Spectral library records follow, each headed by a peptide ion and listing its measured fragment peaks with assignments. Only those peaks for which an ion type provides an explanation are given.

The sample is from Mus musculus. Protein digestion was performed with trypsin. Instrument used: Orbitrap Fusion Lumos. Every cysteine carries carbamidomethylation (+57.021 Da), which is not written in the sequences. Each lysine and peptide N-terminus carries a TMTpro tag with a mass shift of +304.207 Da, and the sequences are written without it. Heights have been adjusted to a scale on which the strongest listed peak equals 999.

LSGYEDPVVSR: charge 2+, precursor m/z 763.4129
112.087,12 [imm R-NH3];
136.075,32 [imm Y];
158.092,40 [y(1)-NH3];
169.133,78 [internal PV-CO];
175.118,132 [y(1)];
187.107,13 [internal VS];
197.128,140 [internal PV];
245.124,55 [y(2)-NH3];
262.150,36 [y(2)];
296.196,56 [internal PVV];
305.213,95 [intact tag];
312.154,13 [internal DPV];
344.192,57 [y(3)-NH3];
361.218,21 [y(3)];
383.227,15 [internal PVVS];
390.302,60 [a(1)];
408.140,15 [internal YED];
418.297,69 [b(1)];
505.329,23 [b(2)];
539.329,64 [y(5)-H2O];
540.312,50 [y(5)-NH3];
557.339,999 [y(5)];
562.350,45 [b(3)];
672.366,21 [y(6)];
697.419,17 [a(4)];
725.414,28 [b(4)];
854.456,34 [b(5)];
951.473,12 [b(6)-H2O];
969.482,143 [b(6)];
1108.523,29 [y(10)];
1165.606,12 [b(8)]
Estimated probability: 99%

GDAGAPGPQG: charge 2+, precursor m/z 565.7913
155.081,289 [internal PG];
186.087,98 [y(2)-H2O];
187.071,136 [y(2)-NH3];
198.123,84 [internal PQ-CO];
204.098,135 [y(2)];
226.118,414 [internal PQ];
244.092,48 [internal DAG];
252.134,50 [internal PGP];
283.140,173 [y(3)-H2O];
284.124,241 [y(3)-NH3];
301.150,673 [y(3)];
305.214,284 [intact tag];
341.146,55 [y(4)-NH3];
358.172,189 [y(4)];
362.235,87 [b(1)];
380.192,151 [internal PGPQ];
455.224,348 [y(5)];
477.262,389 [b(2)];
520.304,40 [a(3)];
548.299,228 [b(3)];
577.326,62 [a(4)];
605.320,999 [b(4)];
648.363,568 [a(5)];
658.349,40 [b(5)-H2O];
676.357,638 [b(5)];
830.431,132 [b(7)]
Estimated probability: 99%